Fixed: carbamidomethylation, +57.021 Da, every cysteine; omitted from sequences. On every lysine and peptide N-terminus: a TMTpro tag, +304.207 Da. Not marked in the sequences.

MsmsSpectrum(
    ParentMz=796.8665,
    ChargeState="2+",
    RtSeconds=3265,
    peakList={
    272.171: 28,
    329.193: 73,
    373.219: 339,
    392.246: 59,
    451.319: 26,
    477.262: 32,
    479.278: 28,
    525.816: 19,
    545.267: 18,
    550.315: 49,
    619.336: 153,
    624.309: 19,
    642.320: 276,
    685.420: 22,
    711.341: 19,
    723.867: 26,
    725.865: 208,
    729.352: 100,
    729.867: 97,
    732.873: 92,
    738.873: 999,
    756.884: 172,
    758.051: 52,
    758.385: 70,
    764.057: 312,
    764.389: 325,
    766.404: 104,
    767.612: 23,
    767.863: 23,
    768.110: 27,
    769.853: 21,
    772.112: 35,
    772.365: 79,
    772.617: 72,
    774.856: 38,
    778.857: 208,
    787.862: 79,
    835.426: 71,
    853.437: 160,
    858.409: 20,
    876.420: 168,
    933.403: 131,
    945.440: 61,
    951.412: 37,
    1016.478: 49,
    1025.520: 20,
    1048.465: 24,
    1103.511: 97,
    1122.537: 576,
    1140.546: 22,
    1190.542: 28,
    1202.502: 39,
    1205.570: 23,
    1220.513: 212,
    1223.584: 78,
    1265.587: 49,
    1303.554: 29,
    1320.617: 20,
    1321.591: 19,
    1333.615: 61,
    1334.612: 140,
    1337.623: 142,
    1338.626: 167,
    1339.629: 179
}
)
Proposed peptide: SSAS(ph)FSPGDTPR - very high, 99%
Mods: phosphorylation on S4
Molecular formula: C58[13C]7H103N16[15N]2O26P
Theoretical neutral mass: 1591.7204 Da
Matched intensity: 43%
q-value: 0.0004
Organism: Mus musculus
Measured neutral mass: 1591.718 Da
Stretches of unproven order: G8-D9, P11-R12
Interpreted peaks: 272.17 (y2), 373.22 (y3), 392.25 (b1), 479.28 (b2), 545.27 (y5), 550.32 (b3), 619.34 (b4-H3PO4), 624.31 (y6-H2O), 642.32 (y6), 711.34 (y7-H2O), 729.35 (y7), 766.40 (b5-H3PO4), 787.86 (precursor-H2O(2+)), 853.44 (b6-H3PO4), 858.41 (y8-H2O), 876.42 (y8), 933.40 (b6-H2O), 945.44 (y9-H3PO4), 951.41 (b6), 1016.48 (y10-H3PO4), 1048.47 (b7), 1103.51 (y11-H3PO4), 1122.54 (b9-H3PO4), 1202.50 (b9-H2O), 1220.51 (b9), 1223.58 (b10-H3PO4), 1303.55 (b10-H2O)

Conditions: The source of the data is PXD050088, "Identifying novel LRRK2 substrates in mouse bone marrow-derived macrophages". This sample is of Mus musculus origin. Sample details: material: bone marrow-derived macrophages. The proteins were cleaved with trypsin. The spectra come from Orbitrap Eclipse, and fragmentation was by CID.